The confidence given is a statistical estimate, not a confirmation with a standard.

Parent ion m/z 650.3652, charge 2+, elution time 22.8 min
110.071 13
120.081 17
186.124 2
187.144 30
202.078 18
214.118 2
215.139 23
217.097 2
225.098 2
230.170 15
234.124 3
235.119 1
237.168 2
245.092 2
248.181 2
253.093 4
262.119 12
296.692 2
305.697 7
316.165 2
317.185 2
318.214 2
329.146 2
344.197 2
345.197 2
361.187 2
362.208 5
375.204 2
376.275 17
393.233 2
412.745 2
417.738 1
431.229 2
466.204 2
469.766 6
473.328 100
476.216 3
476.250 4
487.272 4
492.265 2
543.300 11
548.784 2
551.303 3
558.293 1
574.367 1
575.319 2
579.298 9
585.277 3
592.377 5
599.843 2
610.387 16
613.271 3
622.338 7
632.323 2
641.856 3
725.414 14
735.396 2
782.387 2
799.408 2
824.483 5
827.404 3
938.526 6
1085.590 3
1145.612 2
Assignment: TLFNVDHPK[TMT6plex]
Certainty: 0.99
Formula: C57[13C]4H95N14[15N]O16 | Theoretical neutral mass: 1298.7186 Da | Mass error: -2.1 ppm | Explained intensity: 79% | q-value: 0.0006 | Source protein: IucA/IucC family siderophore biosynthesis protein (EU348_10535, A0A411DMM2) | Observed mass: 1298.716 Da | Order taken from the database: none
Peak annotations: 376.275 y1, 473.328 y2, 610.387 y3, 725.414 y4, 824.483 y5, 412.745 y5²⁺, 938.526 y6, 469.766 y6²⁺, 1085.590 y7, 543.300 y7²⁺, 599.843 y8²⁺, 215.139 b2, 362.208 b3, 476.250 b4, 575.319 b5, 827.404 b7, 592.377 y3-H2O, 344.197 b3-H2O, 558.293 b5-NH3, 187.144 a2, 799.408 a7, 641.856 prec-NH3²⁺, 186.124 int(NV-CO), 214.118 int(NV), 225.098 int(DH-CO), 234.124 int(FN-CO), 235.119 int(HP), 253.093 int(DH), 262.119 int(FN), 329.146 int(NVD), 361.187 int(FNV), 375.204 int(LFN), 466.204 int(NVDH), 476.216 int(FNVD), 110.071 imm H, 120.081 imm F, 230.170 whole tag

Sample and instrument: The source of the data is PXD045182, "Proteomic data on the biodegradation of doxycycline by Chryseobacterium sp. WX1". Biological source: Chryseobacterium sp. P567. A doxycycline-degrading bacterium, Chryseobacterium sp. WX1, was studied to understand the molecular basis of doxycycline degradation. Cells were grown in triplicate in degradation medium with or without doxycycline (50 mg/L) for 24 h, and proteomes were compared by TMT-labelled quantitative proteomics, with the pooled TMT sample fractionated into 14 runs. Sample conditions: strain: WX1; material: cells; time: 24 h; medium: doxycycline degradation medium. Protease for the digest: trypsin. Fragment spectra were generated by HCD and measured on Orbitrap Exploris 480.